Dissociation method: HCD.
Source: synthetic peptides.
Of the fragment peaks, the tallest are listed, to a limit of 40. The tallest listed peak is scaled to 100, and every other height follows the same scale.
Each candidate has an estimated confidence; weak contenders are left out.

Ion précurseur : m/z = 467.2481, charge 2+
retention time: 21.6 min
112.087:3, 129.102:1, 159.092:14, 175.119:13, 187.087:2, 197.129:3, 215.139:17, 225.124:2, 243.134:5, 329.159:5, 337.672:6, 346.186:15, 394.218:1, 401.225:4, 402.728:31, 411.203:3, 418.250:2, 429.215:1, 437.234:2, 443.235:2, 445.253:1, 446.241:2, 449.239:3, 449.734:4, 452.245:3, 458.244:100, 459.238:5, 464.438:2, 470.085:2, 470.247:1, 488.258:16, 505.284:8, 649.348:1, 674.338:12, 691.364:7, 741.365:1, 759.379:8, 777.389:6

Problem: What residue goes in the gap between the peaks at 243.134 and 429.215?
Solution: Spacing 186.081 -> tryptophan (W), residue mass 186.079.

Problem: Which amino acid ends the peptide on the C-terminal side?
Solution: Arginine, symbol R.

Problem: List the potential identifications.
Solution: ELWSSRR
P(correct): 98%
Other contenders: none close

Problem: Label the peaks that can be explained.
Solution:
  458.24 p-H2O^2
  402.73 y6^2
  215.14 a2
  488.26 y4-NH3
  346.19 y5^2
  159.09 immonium W
  175.12 y1
  674.34 y5-NH3
  759.38 b6
  505.28 y4
  691.36 y5
  337.67 y5-NH3^2
  243.13 b2
  411.20 b3-H2O
  112.09 immonium R-NH3
  225.12 b2-H2O
  418.25 y3
  429.22 b3
  394.22 y6-NH3^2
  741.37 b6-H2O

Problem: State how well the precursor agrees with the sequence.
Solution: Using the theoretical m/z of 467.2487, one obtains an error of -1.2 ppm.

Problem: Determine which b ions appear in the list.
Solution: b2, b3 and b6.

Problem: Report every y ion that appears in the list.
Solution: y1, y3, y4, y5 and y6.